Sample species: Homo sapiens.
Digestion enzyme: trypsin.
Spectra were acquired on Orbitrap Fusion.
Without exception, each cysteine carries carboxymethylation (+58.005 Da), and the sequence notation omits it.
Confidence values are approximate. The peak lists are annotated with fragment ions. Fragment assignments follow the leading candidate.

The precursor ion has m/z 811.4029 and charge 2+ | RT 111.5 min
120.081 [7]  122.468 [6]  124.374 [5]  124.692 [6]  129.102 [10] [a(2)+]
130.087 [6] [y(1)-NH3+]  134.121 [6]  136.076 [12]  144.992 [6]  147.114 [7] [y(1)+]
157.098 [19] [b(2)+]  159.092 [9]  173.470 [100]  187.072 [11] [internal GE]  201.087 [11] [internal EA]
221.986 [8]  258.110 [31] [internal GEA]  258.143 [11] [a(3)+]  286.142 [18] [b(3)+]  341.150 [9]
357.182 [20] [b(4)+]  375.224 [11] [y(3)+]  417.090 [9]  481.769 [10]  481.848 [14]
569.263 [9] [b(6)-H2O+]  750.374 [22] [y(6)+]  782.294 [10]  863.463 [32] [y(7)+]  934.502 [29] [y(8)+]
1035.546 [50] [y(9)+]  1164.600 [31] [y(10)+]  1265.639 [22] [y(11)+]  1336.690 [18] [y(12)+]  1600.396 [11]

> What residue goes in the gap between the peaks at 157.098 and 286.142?
Gap 129.044: glutamate (E), residue mass 129.043.

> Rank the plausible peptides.
1. VGEATETALTCLVEK: 99%

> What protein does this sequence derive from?
Sarcoplasmic/endoplasmic reticulum calcium ATPase 2 (ATP2A2, P16615), residues 437 to 451 (shared; other genes: 1).

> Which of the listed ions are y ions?
y1, y3, y6, y7, y8, y9, y10, y11 and y12.